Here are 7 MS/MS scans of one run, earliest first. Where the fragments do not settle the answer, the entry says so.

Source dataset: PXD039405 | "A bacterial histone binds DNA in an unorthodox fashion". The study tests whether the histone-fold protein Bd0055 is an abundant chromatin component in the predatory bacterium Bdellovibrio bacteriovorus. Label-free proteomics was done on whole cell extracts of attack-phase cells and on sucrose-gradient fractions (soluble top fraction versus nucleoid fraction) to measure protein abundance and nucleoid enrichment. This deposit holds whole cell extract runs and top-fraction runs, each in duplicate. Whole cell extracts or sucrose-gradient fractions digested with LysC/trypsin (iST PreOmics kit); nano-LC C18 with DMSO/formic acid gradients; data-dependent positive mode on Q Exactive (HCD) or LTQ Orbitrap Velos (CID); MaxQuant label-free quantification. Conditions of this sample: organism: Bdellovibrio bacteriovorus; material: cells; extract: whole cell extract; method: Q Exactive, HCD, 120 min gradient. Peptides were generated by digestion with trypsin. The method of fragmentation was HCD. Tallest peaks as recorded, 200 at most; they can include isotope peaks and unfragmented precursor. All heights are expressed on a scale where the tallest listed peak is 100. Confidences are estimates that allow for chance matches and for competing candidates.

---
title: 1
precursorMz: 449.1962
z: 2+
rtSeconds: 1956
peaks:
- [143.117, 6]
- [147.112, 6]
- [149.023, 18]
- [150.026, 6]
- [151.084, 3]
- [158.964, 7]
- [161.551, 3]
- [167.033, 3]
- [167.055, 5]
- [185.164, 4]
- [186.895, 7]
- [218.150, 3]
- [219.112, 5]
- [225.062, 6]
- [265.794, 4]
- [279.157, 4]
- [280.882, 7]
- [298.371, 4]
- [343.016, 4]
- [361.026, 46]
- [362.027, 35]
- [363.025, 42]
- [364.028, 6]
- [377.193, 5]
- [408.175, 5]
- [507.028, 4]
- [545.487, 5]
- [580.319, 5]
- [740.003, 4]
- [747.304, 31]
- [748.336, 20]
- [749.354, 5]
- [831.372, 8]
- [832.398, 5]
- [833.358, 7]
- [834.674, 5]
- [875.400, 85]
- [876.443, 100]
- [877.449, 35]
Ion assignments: no ion series assigned
ID: not identified
Precursor neutral mass: 896.378 Da

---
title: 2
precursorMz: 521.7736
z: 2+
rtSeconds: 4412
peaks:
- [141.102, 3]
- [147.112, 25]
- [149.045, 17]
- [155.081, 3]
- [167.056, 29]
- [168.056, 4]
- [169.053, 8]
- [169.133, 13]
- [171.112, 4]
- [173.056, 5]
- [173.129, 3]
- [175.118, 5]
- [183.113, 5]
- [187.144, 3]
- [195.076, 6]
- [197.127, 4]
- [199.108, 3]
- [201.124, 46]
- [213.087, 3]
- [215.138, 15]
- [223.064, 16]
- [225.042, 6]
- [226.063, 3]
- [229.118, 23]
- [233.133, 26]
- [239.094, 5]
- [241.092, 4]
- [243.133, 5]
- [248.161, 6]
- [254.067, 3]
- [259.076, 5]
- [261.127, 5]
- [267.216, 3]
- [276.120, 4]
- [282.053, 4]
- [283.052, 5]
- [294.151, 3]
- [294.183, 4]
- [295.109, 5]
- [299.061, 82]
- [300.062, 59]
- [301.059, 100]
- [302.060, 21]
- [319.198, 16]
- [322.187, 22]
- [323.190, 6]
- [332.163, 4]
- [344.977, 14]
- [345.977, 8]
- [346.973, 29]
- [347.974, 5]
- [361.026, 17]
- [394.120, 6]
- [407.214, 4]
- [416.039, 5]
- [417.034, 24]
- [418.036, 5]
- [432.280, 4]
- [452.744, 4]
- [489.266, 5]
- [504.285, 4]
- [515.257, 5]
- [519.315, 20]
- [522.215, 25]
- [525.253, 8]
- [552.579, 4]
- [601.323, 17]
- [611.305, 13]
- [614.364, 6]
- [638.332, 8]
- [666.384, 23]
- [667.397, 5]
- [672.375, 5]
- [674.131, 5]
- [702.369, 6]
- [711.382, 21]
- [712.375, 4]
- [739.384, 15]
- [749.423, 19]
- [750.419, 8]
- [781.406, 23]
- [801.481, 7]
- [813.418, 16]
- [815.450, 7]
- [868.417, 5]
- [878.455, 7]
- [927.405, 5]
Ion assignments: no ion series assigned
ID: unknown
Precursor neutral mass: 1041.533 Da

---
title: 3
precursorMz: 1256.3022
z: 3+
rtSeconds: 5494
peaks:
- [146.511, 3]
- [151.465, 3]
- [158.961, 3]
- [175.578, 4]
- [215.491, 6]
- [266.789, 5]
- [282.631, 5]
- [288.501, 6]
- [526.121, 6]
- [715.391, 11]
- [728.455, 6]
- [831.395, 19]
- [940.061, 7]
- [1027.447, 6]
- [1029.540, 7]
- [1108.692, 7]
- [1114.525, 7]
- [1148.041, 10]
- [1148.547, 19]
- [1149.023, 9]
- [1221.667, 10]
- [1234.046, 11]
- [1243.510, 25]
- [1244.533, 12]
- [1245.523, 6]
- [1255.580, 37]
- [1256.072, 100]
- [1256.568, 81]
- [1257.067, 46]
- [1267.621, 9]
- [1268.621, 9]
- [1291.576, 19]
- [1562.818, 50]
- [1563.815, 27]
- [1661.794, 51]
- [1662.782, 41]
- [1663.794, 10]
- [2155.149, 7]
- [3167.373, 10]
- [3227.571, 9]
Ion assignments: no ion series assigned
ID: unidentified
Precursor neutral mass: 3765.885 Da

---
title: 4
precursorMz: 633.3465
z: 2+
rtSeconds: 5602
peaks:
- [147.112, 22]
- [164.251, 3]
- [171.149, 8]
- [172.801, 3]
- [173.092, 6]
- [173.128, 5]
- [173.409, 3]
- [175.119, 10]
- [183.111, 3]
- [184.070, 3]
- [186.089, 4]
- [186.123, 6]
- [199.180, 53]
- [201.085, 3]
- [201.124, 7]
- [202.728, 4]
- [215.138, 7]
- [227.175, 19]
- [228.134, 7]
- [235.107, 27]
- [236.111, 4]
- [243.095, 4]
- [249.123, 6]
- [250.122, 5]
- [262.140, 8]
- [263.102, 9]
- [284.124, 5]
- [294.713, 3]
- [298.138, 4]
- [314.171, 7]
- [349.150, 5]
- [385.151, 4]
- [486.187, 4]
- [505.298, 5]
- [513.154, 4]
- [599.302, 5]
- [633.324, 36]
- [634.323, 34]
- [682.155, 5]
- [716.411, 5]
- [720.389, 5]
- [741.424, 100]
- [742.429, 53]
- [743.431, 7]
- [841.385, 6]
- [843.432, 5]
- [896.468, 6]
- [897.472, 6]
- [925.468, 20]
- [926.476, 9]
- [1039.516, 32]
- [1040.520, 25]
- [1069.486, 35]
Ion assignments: no ion series assigned
ID: unassigned
Precursor neutral mass: 1264.678 Da

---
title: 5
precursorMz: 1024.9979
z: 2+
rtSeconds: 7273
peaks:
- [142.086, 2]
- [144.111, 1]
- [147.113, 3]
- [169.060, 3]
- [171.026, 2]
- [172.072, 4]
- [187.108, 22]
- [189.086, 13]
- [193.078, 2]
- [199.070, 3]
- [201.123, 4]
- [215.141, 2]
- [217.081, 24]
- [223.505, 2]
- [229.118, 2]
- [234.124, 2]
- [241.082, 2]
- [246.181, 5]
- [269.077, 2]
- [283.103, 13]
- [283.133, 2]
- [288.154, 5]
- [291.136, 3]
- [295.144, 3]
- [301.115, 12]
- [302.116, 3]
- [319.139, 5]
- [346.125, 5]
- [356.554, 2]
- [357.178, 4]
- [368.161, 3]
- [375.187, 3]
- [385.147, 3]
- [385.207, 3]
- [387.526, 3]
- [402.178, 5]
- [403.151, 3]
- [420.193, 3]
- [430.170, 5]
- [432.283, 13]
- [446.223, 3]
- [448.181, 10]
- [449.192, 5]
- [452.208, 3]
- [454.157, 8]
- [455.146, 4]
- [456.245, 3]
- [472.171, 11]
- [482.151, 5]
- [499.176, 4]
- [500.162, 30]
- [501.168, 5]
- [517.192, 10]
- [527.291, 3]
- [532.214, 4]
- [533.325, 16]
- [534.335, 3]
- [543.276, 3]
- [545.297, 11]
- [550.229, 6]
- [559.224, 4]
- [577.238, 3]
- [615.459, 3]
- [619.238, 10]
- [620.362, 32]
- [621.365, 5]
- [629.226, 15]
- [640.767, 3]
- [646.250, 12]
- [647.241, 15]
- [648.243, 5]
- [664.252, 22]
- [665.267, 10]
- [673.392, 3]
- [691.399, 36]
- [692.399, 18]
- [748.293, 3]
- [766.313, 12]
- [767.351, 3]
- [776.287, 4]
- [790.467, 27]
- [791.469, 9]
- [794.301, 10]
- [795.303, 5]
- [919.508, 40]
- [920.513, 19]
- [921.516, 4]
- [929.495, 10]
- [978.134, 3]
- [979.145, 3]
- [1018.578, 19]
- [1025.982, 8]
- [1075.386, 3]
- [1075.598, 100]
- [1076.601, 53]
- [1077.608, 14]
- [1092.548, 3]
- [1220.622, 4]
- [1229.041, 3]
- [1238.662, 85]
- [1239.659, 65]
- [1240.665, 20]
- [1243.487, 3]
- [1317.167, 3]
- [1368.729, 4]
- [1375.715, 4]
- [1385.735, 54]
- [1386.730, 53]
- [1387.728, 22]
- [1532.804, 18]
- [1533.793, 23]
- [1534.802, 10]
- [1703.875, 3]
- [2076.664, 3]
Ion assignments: no ion series assigned
ID: no confident match
Precursor neutral mass: 2047.981 Da

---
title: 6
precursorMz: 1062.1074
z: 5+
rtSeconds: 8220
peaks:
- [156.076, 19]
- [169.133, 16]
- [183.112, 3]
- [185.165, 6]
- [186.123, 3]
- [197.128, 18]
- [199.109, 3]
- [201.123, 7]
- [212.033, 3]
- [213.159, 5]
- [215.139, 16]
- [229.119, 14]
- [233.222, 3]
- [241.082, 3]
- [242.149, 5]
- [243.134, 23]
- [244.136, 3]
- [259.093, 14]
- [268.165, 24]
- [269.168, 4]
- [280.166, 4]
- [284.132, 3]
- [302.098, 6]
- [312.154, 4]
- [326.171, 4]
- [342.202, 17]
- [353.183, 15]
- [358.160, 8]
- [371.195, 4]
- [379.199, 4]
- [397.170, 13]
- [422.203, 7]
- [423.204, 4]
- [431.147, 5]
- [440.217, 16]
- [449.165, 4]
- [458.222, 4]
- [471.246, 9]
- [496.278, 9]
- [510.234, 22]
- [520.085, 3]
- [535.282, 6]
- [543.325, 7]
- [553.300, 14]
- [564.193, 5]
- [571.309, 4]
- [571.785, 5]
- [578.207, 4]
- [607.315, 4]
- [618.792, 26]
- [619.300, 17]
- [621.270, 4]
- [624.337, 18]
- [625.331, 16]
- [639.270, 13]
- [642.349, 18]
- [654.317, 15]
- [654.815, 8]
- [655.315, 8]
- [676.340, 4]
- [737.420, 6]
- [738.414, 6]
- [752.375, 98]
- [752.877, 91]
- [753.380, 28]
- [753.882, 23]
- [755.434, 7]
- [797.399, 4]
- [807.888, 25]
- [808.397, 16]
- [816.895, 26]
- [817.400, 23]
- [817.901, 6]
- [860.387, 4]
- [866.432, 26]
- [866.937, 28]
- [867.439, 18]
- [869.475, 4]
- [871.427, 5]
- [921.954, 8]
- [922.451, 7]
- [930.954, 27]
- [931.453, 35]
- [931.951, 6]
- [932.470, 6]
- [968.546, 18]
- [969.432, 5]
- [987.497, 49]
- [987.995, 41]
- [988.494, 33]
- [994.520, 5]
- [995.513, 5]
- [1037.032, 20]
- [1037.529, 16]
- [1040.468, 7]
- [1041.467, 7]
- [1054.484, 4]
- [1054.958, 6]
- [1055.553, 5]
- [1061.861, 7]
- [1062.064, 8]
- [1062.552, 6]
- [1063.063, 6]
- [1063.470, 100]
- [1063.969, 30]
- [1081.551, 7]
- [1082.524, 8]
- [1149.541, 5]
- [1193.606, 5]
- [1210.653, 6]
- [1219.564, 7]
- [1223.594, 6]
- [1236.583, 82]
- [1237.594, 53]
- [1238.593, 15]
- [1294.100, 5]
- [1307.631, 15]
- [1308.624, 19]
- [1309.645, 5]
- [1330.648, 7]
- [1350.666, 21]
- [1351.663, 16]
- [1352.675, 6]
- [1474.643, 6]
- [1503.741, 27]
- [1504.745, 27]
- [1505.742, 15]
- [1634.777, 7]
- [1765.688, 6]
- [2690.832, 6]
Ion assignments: no ion series assigned
ID: unassigned
Precursor neutral mass: 5305.501 Da

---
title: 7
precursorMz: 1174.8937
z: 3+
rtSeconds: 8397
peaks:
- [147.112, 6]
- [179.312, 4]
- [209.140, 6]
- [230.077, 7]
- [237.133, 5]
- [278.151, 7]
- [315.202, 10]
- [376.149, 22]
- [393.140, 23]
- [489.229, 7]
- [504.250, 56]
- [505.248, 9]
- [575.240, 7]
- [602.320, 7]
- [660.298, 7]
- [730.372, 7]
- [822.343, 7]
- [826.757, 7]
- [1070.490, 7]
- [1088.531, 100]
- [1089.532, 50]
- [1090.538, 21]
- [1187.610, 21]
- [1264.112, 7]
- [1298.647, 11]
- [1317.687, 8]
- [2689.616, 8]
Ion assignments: no ion series assigned
ID: no confident match
Precursor neutral mass: 3521.659 Da